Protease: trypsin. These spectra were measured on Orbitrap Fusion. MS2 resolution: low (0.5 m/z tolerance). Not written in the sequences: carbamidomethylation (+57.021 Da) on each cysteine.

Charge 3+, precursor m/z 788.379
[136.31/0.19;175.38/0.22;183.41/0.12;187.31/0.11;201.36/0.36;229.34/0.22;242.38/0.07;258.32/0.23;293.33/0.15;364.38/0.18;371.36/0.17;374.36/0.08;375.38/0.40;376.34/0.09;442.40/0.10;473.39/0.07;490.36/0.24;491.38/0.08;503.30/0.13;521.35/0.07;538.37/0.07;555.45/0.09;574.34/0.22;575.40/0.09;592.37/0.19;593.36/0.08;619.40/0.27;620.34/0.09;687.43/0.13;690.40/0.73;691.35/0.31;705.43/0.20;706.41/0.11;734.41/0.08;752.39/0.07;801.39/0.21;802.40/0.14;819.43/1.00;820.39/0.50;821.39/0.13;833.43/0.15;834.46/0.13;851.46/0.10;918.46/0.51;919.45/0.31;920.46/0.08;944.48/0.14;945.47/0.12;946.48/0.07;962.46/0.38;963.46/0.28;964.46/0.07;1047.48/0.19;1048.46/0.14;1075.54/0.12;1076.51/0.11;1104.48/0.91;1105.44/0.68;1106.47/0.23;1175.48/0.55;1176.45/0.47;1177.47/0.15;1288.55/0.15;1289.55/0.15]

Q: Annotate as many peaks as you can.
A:
* 175.38 = y1+
* 375.38 = y3+
* 490.36 = y4+
* 619.40 = y5+
* 690.40 = y6+
* 819.43 = y7+
* 918.46 = y8+
* 1047.48 = y9+
* 1104.48 = y10+
* 1175.48 = y11+
* 1288.55 = y12+
* 229.34 = b2+
* 521.35 = b4+
* 592.37 = b5+
* 705.43 = b6+
* 833.43 = b7+
* 962.46 = b8+
* 1075.54 = b9+
* 538.37 = b9++
* 473.39 = y4-NH3+
* 801.39 = y7-H2O+
* 374.36 = b3-H2O+
* 503.30 = b4-H2O+
* 574.34 = b5-H2O+
* 687.43 = b6-H2O+
* 944.48 = b8-H2O+
* 201.36 = a2+
* 364.38 = a3+
* 136.31 = immonium Y
* 376.34 = y3+ iso1
* 491.38 = y4+ iso1
* 575.40 = b5-H2O+ iso1
* 593.36 = b5+ iso1
* 620.34 = y5+ iso1
* 691.35 = y6+ iso1
* 706.41 = b6+ iso1
* 802.40 = y7-H2O+ iso1
* 820.39 = y7+ iso1
* 919.45 = y8+ iso1
* 963.46 = b8+ iso1
* 1048.46 = y9+ iso1
* 1105.44 = y10+ iso1
* 1176.45 = y11+ iso1

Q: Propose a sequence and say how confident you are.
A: EVYEALQELLAGEVEAEDAER
Posterior probability: 0.99